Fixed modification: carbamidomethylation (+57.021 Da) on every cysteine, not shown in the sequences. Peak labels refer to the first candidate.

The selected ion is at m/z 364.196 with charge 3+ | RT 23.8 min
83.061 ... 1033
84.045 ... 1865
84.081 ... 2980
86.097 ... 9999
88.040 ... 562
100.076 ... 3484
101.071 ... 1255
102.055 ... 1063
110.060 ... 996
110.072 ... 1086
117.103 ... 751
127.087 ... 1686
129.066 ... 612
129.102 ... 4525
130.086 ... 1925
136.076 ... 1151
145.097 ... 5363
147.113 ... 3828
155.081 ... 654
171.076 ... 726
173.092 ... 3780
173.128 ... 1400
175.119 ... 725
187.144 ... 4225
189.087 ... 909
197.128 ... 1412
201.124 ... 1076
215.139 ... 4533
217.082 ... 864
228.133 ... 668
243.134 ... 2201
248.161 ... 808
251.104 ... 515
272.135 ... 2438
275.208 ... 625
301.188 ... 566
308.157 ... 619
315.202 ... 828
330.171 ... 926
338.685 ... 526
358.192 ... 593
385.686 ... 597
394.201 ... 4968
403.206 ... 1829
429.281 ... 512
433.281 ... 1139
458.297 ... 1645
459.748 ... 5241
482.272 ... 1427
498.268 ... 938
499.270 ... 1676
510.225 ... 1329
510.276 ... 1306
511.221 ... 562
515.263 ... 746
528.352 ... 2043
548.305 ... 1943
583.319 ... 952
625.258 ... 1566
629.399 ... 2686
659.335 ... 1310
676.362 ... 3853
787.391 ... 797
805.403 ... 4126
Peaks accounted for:
* 86.097 = L/I immonium
* 145.097 = a2
* 459.748 = y8²⁺
* 394.201 = y7-H2O²⁺
* 215.139 = TL internal
* 129.102 = y1-H2O
* 187.144 = TL-CO internal
* 805.403 = y7
* 676.362 = y6
* 147.113 = y1
* 173.092 = b2
* 84.081 = K-NH3 immonium
* 243.134 = LE internal
* 548.305 = y5
* 130.086 = y1-NH3
* 84.045 = E-H2O immonium
* 403.206 = y7²⁺
* 197.128 = TL-H2O internal
* 659.335 = y6-NH3
* 510.276 = y9²⁺
* 101.071 = Q immonium
* 433.281 = y4
* 102.055 = E immonium
* 330.171 = y6-NH3²⁺
* 787.391 = y7-H2O
* 155.081 = b2-H2O
* 275.208 = y2
* 358.192 = precursor-H2O³⁺
* 88.040 = D immonium
* 338.685 = y6²⁺
Ranking:
* ATLEQDSAKK: 0.99
Modified residues: none
Formula: C45H79N13O18
Cleavages seen: 8 of 9
Species: Homo sapiens
Measured neutral mass: 1089.566 Da
Residues the ladder does not order: S7-A8

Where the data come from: The biological source of the sample is Homo sapiens. The sample: material: glioblastoma cell line cells. Which fragmentation method? HCD.